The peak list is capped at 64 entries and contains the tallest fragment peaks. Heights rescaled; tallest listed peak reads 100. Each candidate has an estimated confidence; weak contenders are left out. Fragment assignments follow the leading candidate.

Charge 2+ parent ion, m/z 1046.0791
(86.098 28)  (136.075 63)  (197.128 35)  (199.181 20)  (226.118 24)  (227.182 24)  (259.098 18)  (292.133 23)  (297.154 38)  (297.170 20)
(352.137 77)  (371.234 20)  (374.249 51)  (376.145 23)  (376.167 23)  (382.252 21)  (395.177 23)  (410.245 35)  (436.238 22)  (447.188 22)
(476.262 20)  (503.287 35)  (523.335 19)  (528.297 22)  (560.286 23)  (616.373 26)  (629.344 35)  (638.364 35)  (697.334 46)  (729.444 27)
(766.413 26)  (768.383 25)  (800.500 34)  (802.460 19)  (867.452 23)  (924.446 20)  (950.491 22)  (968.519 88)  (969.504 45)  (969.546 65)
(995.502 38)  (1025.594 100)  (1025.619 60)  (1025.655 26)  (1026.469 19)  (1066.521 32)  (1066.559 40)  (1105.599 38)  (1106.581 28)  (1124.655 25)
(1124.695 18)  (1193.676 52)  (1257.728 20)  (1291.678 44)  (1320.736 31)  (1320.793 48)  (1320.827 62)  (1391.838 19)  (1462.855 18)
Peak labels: [(528.297, "y4"), (629.344, "y5 +T"), (968.519, "y8 +PEL"), (1105.599, "y9 +H"), (1291.678, "y10 +W"), (227.182, "b2 +LI"), (374.249, "b3 +F"), (800.500, "b7"), (1462.855, "b12"), (476.262, "y8-NH3++"), (199.181, "a2"), (86.098, "Imm-L/I")]
Suggested sequence: LIFIVDVWHPELTPQQR
Estimated confidence: 0.90
Mods: none
Calculated monoisotopic mass: 2090.1313 Da
Error: +5.9 ppm
Intensity explained: 21%
Backbone bonds with an ion: 7 of 16
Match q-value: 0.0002
Protein's organism: Homo sapiens
Measured neutral mass: 2090.144 Da

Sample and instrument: Source organism: Homo sapiens. Proteins were cut into peptides with trypsin. Measurements were performed with TripleTOF 5600 as the instrument.